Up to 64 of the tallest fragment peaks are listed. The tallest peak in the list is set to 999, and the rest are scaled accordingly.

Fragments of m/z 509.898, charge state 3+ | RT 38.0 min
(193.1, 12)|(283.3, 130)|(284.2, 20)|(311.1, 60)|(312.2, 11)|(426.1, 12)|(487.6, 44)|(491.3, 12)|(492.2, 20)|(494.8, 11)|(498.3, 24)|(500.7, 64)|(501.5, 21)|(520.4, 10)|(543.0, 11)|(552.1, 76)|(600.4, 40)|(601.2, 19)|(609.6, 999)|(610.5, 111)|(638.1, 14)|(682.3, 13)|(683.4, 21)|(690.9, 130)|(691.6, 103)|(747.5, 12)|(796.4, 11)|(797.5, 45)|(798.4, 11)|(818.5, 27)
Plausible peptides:
* FYDEYMTSTSKR (confidence 90%)
PTMs: none; Formula: C67H98N16O23S; Bonds covered: 4 of 11
Matched peaks: a2 283.3 | b2 311.1 | y8 2+ 487.6 | y9 2+ 552.1 | y10-H2O 2+ 600.4 | y10 2+ 609.6 | y11 2+ 690.9

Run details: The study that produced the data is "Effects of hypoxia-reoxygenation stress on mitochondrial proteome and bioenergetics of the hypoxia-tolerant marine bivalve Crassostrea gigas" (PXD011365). Organism: Magallana gigas. The proteins were cleaved with trypsin. Spectra were acquired by CID fragmentation. MS2 resolution: low (0.5 m/z tolerance).